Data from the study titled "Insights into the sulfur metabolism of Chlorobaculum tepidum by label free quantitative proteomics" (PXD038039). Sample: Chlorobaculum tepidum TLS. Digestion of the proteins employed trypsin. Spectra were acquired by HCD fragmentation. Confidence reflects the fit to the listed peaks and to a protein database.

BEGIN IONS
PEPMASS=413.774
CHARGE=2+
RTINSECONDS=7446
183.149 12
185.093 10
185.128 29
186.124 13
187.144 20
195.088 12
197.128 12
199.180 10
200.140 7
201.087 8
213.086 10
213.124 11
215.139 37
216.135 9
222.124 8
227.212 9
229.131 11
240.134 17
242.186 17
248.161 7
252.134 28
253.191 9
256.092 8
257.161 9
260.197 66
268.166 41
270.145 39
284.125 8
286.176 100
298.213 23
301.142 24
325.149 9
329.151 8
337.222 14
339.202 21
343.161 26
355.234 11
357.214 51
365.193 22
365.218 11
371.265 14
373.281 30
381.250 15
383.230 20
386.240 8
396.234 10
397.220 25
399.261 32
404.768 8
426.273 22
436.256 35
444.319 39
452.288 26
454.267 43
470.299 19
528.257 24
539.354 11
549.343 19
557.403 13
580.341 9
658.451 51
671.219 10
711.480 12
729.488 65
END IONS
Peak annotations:
y2 +LK	260.20
y3 +L	373.28
y4 +A	444.32
y5 +I	557.40
y6 +T	658.45
y7 +A	729.49
b3 +PAT	270.15
b4 +I	383.23
b5 +A	454.27
y2-H2O	242.19
y7-H2O	711.48
b3-H2O	252.13
b4-H2O	365.22
b5-H2O	436.26
b6-H2O	549.34
a4	355.23
a5	426.27
p-H2O 2+	404.77
int. ATI-H2O	268.17
int. ATI	286.18
int. IAL	298.21
int. ATIA	357.21
int. TIAL	399.26
Match: PATIALLK (confident, 99%)
Mods: none
Monoisotopic mass: 825.5324 Da
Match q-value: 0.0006
Protein match: Peptidyl-prolyl cis-trans isomerase SurA (surA, Q8KAA2)
Protein positions: 297-304
Organism: Chlorobaculum tepidum
Cleavage: one end was not made by the enzyme